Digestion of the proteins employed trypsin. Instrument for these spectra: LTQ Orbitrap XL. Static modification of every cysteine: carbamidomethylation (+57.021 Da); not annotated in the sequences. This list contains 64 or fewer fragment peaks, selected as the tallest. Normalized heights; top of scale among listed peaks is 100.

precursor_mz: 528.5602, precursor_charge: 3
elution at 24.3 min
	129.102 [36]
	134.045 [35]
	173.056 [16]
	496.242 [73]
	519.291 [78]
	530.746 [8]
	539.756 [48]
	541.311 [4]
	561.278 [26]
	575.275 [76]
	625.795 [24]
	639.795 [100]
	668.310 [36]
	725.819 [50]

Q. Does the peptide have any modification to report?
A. None to report.

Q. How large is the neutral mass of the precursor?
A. 1582.659 Da, found by subtracting 1.00728 from the m/z and multiplying the difference by 3.

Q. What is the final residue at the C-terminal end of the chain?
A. Aspartate [D].

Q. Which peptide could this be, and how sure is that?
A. RERPEHADSAEGDD [90%]

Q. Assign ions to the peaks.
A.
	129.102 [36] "?"
	134.045 [35] "y1"
	173.056 [16] "int. GD"
	496.242 [73] "b8(2+)"
	519.291 [78] "?"
	530.746 [8] "b9-H2O(2+)"
	539.756 [48] "b9(2+)"
	541.311 [4] "?"
	561.278 [26] "?"
	575.275 [76] "b10(2+)"
	625.795 [24] "?"
	639.795 [100] "b11(2+)"
	668.310 [36] "b12(2+)"
	725.819 [50] "b13(2+)"

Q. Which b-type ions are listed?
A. b8, b9, b10, b11, b12 and b13.

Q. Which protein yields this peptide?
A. Small ribosomal subunit protein bS6 (rpsF, Q88DE8), residues 116 to 129.

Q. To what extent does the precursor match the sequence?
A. The calculated m/z comes out at 528.5609, for an error of -1.3 ppm.

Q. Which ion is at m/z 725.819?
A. The ion observed at m/z 725.819 is b13(2+). It represents the first 13 residues (RERPEHADSAEGD), charge 2+.